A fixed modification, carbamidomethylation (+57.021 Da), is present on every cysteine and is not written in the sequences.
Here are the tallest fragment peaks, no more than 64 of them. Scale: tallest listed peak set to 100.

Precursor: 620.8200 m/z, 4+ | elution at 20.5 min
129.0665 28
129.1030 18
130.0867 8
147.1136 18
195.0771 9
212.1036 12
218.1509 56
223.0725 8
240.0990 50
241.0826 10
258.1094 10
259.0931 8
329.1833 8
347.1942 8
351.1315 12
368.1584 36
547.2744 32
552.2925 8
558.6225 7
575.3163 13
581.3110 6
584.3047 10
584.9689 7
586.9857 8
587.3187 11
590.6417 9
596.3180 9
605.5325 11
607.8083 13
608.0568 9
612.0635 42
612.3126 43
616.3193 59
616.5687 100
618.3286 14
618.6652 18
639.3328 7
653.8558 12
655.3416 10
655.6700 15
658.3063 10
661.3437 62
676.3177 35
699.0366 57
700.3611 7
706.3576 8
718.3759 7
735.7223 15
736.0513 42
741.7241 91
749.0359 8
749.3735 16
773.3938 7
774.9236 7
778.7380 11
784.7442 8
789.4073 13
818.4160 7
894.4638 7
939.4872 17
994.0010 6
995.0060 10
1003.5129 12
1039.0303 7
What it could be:
- EQQIEEHRRKQQTLEAEEAK [confident]
Modified residues: none
Formula: C102H170N34O38
Theoretical neutral mass: 2479.2415 Da
Explained intensity: 60%
Fragment annotation:
129.1030,y1-18
130.0867,y1-17
147.1136,y1
218.1509,y2
240.0990,b2-18
241.0826,b2-17
258.1094,b2
259.0931,int. EE
329.1833,y3-18
347.1942,y3
368.1584,b3-18
547.2744,y5
575.3163,y14^3+
616.3193,prec-18^4+
616.5687,prec-17^4+
618.3286,y15^3+
618.6652,y15^3+ 13C
658.3063,y6-18
661.3437,y16^3+
676.3177,y6
699.0366,y17^3+
741.7241,y18^3+
789.4073,y7
894.4638,b14-17^2+

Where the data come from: Organism: Homo sapiens. Enzymatic digestion was performed using trypsin. Fragmentation: HCD.